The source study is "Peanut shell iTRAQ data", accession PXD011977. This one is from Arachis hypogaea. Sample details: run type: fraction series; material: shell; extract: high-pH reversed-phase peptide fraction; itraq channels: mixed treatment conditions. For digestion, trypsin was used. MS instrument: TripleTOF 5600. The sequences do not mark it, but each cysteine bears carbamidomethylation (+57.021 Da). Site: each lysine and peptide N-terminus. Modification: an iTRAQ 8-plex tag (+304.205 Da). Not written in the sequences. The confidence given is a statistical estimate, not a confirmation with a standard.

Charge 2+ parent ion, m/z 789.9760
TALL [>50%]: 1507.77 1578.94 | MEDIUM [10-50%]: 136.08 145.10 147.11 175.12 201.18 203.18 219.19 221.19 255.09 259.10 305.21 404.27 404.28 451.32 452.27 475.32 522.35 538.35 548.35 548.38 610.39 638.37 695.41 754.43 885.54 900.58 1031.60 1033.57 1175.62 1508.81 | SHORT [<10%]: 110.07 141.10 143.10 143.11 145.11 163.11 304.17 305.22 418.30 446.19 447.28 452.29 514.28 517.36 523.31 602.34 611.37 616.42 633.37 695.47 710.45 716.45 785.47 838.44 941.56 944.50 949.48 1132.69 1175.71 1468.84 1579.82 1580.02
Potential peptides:
1) VAYFVFPK: 99%
Chemical formula: C65[13C]14H119N15[15N]2O16
Error: -3.6 ppm
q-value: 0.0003
Protein match: Uncharacterized protein (Ahy_Scaffold1g107042, A0A444WU83)
Location: 357-364
Neutral mass: 1577.937 Da
Order taken from the database: V5-F6
Matched peaks: immonium Y (136.08), b1 (404.28), y1 (451.32), b2 (475.32), y2 (548.38), a3 (610.39), b3 (638.37), b4 (785.47), b6 (1031.60)